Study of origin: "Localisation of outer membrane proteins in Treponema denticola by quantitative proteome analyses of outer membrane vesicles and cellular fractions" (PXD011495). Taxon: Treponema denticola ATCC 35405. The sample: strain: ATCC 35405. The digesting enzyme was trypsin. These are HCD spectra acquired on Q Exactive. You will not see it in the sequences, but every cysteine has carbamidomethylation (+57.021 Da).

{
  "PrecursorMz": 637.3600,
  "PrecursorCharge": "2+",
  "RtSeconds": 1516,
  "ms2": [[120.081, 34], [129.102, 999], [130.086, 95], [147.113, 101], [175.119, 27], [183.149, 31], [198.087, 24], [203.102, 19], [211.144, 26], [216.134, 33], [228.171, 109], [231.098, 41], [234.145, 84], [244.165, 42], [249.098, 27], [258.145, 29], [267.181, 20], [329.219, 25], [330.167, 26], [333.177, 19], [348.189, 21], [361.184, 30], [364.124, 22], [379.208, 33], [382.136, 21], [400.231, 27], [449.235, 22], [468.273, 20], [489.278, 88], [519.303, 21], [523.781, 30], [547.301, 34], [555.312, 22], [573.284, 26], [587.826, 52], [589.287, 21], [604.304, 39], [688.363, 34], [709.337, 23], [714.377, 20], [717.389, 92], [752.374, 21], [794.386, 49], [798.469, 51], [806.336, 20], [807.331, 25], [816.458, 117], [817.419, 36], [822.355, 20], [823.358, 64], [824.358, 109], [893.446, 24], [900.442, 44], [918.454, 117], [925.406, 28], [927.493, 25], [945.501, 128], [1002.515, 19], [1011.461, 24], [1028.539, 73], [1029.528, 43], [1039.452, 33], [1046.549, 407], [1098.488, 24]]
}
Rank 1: VKTEVLDRGEK
Assignment confidence: very strong
Molecular formula: C54H96N16O19; Calculated monoisotopic mass: 1272.7038 Da; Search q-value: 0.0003; Source protein: Haem-binding uptake Tiki superfamily ChaN domain-containing protein (TDE_1290, Q73N65); Organism: Treponema denticola; Measured neutral mass: 1272.705 Da; Residues the ladder does not order: G9-E10
Assigned peaks:
y1-H2O+	129.102
y9+	1046.549
y8+	945.501
y7+	816.458
b2+	228.171
y1+	147.113
y1-NH3+	130.086
y6+	717.389
y4+	489.278
y9-H2O+	1028.539
y10++	587.826
y9-NH3+	1029.528
y5+	604.304
y9++	523.781
y2-H2O+	258.145
internal TEV	330.167
b2-NH3+	211.144
y8-H2O+	927.493
b3+	329.219
y3+	333.177
Further peaks fit a co-eluting peptide: RSVGFCDTNSK (2+), giving y2+ 234.145, y3+ 348.189, b4+ 400.231, y4+ 449.235, b5+ 547.301, b7+ 822.355